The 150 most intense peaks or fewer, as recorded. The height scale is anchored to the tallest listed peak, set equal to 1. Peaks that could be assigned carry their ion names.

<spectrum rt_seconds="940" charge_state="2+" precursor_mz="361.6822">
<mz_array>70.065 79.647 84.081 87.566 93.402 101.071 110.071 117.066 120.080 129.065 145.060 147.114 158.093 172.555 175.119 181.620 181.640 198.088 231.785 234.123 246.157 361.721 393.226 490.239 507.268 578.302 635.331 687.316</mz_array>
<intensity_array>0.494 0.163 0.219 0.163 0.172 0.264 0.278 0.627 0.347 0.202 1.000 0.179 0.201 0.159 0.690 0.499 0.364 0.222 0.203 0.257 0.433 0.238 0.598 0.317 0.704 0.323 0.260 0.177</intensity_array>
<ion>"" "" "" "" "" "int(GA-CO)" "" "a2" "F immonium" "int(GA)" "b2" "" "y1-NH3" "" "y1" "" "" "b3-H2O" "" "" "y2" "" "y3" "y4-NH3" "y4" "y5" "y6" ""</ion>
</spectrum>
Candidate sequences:
#1 SGANFAR (99%)
Modified residues: none
Formula: C30H47N11O10
Precursor error: -1.2 ppm
Cleavages seen: 6 of 6
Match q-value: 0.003
Protein: Photosystem I reaction center subunit N, chloroplastic (PSAN, P49107)
Position in protein: 111-117
Species: Arabidopsis thaliana
Termini: one end was not made by the enzyme

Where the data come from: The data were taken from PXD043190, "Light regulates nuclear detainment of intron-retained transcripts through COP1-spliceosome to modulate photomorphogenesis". Organism of origin: Arabidopsis thaliana. Conditions of this sample: genotype: DCS2 overexpression (YFP tag); treatment: immunoprecipitation bait DCS2 (YFP tag). Enzymatic digestion was performed using trypsin. Instrument used: Orbitrap Fusion. Fragmentation used: HCD.